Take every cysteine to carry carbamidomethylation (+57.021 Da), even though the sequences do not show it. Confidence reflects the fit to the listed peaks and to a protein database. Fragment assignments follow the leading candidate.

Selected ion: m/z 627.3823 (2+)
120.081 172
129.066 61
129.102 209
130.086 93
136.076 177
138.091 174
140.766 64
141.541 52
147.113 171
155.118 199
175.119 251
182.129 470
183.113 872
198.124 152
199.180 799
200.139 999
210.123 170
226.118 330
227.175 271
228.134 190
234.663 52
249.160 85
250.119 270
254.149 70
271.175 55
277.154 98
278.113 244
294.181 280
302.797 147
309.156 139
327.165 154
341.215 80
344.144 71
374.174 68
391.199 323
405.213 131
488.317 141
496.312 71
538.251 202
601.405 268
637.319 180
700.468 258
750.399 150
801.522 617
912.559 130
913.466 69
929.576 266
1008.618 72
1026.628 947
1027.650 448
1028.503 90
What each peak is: 200.139 = a2; 1026.628 = y9; 801.522 = y7; 601.405 = y5; 929.576 = y8; 700.468 = y6; 175.119 = y1; 228.134 = b2; 210.123 = b2-H2O; 327.165 = int. PQT; 488.317 = y4; 309.156 = int. PQT-H2O; 912.559 = y8-NH3; 1008.618 = y9-H2O; 271.175 = y2-NH3
Leading candidate: QVPQTVLSLLR [99%]
Elemental formula: C56H100N16O16
Theoretical neutral mass: 1252.7503 Da
Error: -0.2 ppm
Intensity explained: 39%
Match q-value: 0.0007
Measured neutral mass: 1252.750 Da
Cleavage: one end was not made by the enzyme
Stretches of unproven order: Q1-V2, S8-L10

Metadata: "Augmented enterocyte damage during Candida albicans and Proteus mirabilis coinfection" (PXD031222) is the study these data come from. Species in the dataset: Candida albicans and Proteus mirabilis HI4320. Conditions of this sample: strain: HI4320; medium: KBM cell culture medium; treatment: none (unconditioned medium); time: 5 h. Proteolytic enzyme: trypsin. Run on Q Exactive HF.